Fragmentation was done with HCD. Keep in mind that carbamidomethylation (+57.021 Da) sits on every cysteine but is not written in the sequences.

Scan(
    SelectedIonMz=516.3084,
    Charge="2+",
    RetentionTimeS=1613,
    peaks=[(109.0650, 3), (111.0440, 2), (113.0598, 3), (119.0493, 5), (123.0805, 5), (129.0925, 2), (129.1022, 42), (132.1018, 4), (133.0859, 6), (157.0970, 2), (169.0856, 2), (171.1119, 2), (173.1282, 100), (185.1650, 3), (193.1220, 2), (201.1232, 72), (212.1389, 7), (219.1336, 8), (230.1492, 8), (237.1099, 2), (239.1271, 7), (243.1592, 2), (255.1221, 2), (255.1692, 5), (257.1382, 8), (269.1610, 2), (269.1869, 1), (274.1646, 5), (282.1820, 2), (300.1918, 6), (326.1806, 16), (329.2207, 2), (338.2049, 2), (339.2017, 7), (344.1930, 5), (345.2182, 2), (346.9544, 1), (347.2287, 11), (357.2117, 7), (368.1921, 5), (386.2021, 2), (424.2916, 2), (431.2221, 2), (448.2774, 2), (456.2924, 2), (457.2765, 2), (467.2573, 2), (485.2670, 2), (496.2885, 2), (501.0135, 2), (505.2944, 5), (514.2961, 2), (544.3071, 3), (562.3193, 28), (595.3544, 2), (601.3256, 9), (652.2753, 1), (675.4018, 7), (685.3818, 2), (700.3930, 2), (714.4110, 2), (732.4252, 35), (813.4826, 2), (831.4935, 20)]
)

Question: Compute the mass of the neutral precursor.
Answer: 1030.602 Da, obtained as 2 × (m/z − 1.00728).

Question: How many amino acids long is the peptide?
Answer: 11 residues in total.

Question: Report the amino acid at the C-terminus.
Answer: Leucine or isoleucine [L/I].

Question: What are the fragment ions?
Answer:
132.10 y1
219.13 y2
347.23 y3
448.28 y4
505.29 y5
562.32 y6
675.40 y7
338.20 y7²⁺
732.43 y8
831.49 y9
201.12 b2
300.19 b3
357.21 b4
685.38 b8
813.48 b9
329.22 y3-H2O
544.31 y6-H2O
714.41 y8-H2O
282.18 b3-H2O
339.20 b4-H2O
173.13 a2
129.10 int VG-CO
157.10 int VG
171.11 int GL
212.14 int TK-H2O
230.15 int TK
344.19 int GGTK

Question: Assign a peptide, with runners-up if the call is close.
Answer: SLVGLGGTKSI (0.99)

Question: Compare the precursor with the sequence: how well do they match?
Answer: Against the calculated m/z of 516.3084, the error is 0.0 ppm.

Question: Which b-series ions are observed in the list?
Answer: b2, b3, b4, b8 and b9.

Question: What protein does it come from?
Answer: Keratin, type II cytoskeletal 2 epidermal (KRT2, P35908), residues 62 to 72.

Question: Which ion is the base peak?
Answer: m/z 173.1282 is a2: the first 2 residues (SL), charge 1+, minus CO.